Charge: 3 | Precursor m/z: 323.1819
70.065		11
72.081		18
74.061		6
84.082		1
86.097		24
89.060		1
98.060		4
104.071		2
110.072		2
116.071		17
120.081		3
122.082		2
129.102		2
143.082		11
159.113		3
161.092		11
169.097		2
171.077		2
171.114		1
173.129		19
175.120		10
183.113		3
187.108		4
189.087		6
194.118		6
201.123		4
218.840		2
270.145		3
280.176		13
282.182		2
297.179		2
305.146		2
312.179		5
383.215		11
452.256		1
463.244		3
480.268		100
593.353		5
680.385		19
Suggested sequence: STVSLPAHR
Assignment confidence: very strong, 99%
PTMs: none; Molecular formula: C41H70N14O13; Intensity explained: 80%; Backbone bonds with an ion: 7 of 8; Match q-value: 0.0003; Taxon: Homo sapiens; Measured neutral mass: 966.524 Da; Order not fixed by the main ion series: S1-T2
Peaks accounted for:
m/z 70.065: immonium P
m/z 72.081: immonium V
m/z 74.061: immonium T
m/z 86.097: immonium L/I
m/z 110.072: immonium H
m/z 159.113: internal-VS-CO
m/z 161.092: a2
m/z 169.097: internal-PA
m/z 171.077: b2-H2O
m/z 173.129: internal-TV-CO
m/z 175.120: y1
m/z 183.113: internal-TV-H2O
m/z 187.108: internal-VS
m/z 189.087: b2
m/z 201.123: internal-TV
m/z 270.145: b3-H2O
m/z 282.182: internal-LPA
m/z 297.179: y5 2+
m/z 312.179: y2
m/z 383.215: y3
m/z 463.244: y4-NH3
m/z 480.268: y4
m/z 593.353: y5
m/z 680.385: y6

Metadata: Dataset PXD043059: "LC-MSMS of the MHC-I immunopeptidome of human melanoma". The sample was prepared from Homo sapiens. The sample: extract: MHC class I immunoprecipitated peptides. Take into account that no protease digestion was applied to these peptides. Instrument: orbitrap.